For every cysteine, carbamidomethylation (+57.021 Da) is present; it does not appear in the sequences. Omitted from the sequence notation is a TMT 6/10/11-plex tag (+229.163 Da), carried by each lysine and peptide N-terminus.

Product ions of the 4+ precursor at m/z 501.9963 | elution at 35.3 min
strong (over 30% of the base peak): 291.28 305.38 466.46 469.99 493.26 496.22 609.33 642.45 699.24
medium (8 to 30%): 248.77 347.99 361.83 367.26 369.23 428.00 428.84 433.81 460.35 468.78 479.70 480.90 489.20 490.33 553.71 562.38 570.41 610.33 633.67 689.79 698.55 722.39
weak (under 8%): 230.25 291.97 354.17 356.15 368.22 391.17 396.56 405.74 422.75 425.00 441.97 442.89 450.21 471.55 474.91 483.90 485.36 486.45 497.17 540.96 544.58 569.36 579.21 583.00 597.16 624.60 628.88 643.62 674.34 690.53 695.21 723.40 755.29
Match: HEIICQECHTVHGR
Confidence: very strong
PTMs: only the fixed ones; Formula: C80[13C]4H134N27[15N]O25S2; Error: -3.0 ppm; Precursor neutral mass: 2003.956 Da; Residues the ladder does not order: Q6-E7, C8-H9, T10-V11, H12-R14
Interpreted peaks:
| m/z | ion |
|---|---|
| 369.23 | y3 |
| 569.36 | y5 |
| 433.81 | y7²⁺ |
| 562.38 | y9²⁺ |
| 642.45 | y10²⁺ |
| 428.84 | y10³⁺ |
| 699.24 | y11²⁺ |
| 466.46 | y11³⁺ |
| 755.29 | y12²⁺ |
| 367.26 | b1 |
| 496.22 | b2 |
| 248.77 | b2²⁺ |
| 609.33 | b3 |
| 305.38 | b3²⁺ |
| 722.39 | b4 |
| 361.83 | b4²⁺ |
| 570.41 | b7²⁺ |
| 479.70 | b9³⁺ |
| 368.22 | b1 M+1 |
| 497.17 | b2 M+1 |
| 610.33 | b3 M+1 |
| 723.40 | b4 M+1 |

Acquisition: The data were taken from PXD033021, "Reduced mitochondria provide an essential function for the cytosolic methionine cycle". The sample was prepared from Paratrimastix pyriformis. The peptides come from proteins digested with trypsin. Fragmentation: CID; instrument: Orbitrap Fusion. Fragment tolerance: 0.5 m/z.